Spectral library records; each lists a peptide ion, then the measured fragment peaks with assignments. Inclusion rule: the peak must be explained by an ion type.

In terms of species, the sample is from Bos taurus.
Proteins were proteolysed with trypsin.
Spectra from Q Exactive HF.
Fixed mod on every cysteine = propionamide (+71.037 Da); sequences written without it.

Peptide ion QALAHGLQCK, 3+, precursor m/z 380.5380
{84.045, 14} imm(Q-NH3) / {84.081, 11} imm(K-NH3) / {86.097, 100} imm(L/I) / {101.071, 12} a1+ / {110.072, 23} imm(H) / {129.102, 11} y1-H2O+ /
{130.086, 4} y1-NH3+ / {147.112, 8} y1+ / {181.108, 3} AH-CO internal / {183.076, 7} b2-NH3+ / {209.104, 10} AH internal / {252.141, 9} b5-H2O++ /
{280.650, 4} b6-H2O++ / {295.174, 4} b3-H2O+ / {296.159, 3} b3-NH3+ / {321.159, 12} y2+ / {366.213, 9} b4-H2O+ / {374.534, 17} precursor-H2O+++ /
{378.694, 28} y6++ / {401.221, 4} b8-H2O++ / {414.213, 16} y7++ / {431.207, 4} y3-H2O+ / {432.188, 6} y3-NH3+ / {449.219, 4} y3+ /
{470.755, 7} y8++ / {506.275, 5} y9++ / {619.323, 22} y5+ / {756.380, 3} y6+
Probability: 0.99

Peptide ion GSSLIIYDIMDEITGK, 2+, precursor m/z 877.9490
{129.102, 41} y1-H2O+ / {130.086, 13} y1-NH3+ / {136.076, 50} imm(Y) / {147.113, 26} y1+ / {173.129, 15} SL-CO internal / {197.129, 14} IT-H2O internal /
{199.181, 20} LI-CO internal / {201.124, 13} SL internal / {204.134, 14} y2+ / {214.083, 36} b3-H2O+ / {215.138, 18} IT internal / {227.174, 19} LI internal /
{229.118, 14} DI internal / {232.093, 17} b3+ / {305.182, 38} y3+ / {317.182, 24} a4+ / {327.166, 72} b4-H2O+ / {345.180, 62} b4+ /
{430.266, 34} a5+ / {440.249, 34} b5-H2O+ / {458.259, 35} b5+ / {547.306, 23} y5+ / {662.333, 14} y6+ / {793.372, 26} y7+ /
{906.463, 40} y8+ / {1021.495, 43} y9+ / {1184.545, 100} y10+ / {1297.639, 99} y11+ / {1410.703, 31} y12+
Probability: 0.99

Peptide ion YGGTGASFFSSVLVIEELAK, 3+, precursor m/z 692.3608
{147.113, 39} y1+ / {185.165, 36} VL-CO internal / {201.123, 44} y2-NH3+ / {213.160, 24} VL internal / {215.140, 11} IE-CO internal / {218.150, 17} y2+ /
{235.108, 13} SF internal / {243.135, 21} IE internal / {259.092, 11} EE internal / {331.235, 18} y3+ / {342.202, 35} VIE internal / {354.166, 9} IEE-H2O internal /
{372.177, 28} IEE internal / {455.286, 12} LVIE internal / {460.276, 23} y4+ / {471.246, 15} VIEE internal / {485.261, 14} IEEL internal / {571.311, 11} y5-H2O+ /
{576.244, 14} b7-H2O+ / {589.317, 51} y5+ / {702.402, 100} y6+ / {741.323, 18} b8+ / {801.472, 95} y7+ / {870.374, 12} b9-H2O+ /
{914.557, 83} y8+ / {957.415, 9} b10-H2O+ / {1044.442, 22} b11-H2O+ / {1100.650, 10} y10+ / {1143.515, 16} b12-H2O+
Probability: 0.98

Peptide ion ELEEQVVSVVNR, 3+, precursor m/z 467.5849
{101.071, 4} imm(Q) / {102.055, 10} a1+ / {159.113, 10} VS-CO internal / {175.118, 12} y1+ / {187.108, 7} VS internal / {215.139, 9} a2+ /
{225.122, 7} b2-H2O+ / {240.096, 5} EQ-H2O internal / {241.081, 17} EE-H2O internal / {258.107, 8} EQ internal / {259.092, 12} EE internal / {272.135, 8} y2-NH3+ /
{289.161, 10} y2+ / {354.165, 7} b3-H2O+ / {357.177, 4} EQV internal / {369.138, 11} EEQ-H2O internal / {371.199, 4} y3-NH3+ / {372.178, 5} b3+ /
{387.150, 9} EEQ internal / {388.229, 31} y3+ / {483.207, 6} b4-H2O+ / {487.297, 15} y4+ / {574.330, 100} y5+ / {629.276, 11} b5+ /
{673.403, 19} y6+ / {710.327, 5} b6-H2O+ / {728.340, 8} b6+
Probability: 0.98

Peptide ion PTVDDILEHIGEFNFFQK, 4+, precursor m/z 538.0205
{171.113, 26} a2+ / {181.098, 17} b2-H2O+ / {199.108, 33} b2+ / {201.124, 17} TV internal / {249.099, 15} EH-H2O internal / {257.161, 14} y2-H2O+ /
{258.144, 31} y2-NH3+ / {267.108, 11} EH internal / {275.170, 17} y2+ / {276.136, 19} FQ internal / {280.167, 18} b3-H2O+ / {380.192, 37} LEH internal /
{413.204, 29} b4+ / {422.242, 49} y3+ / {510.754, 33} b9++ / {528.229, 100} b5+ / {569.309, 44} y4+ / {660.327, 28} b12++ /
{660.830, 32} b12++ M+1 / {683.353, 19} y5+ / {999.464, 16} y8-NH3+
Probability: 0.99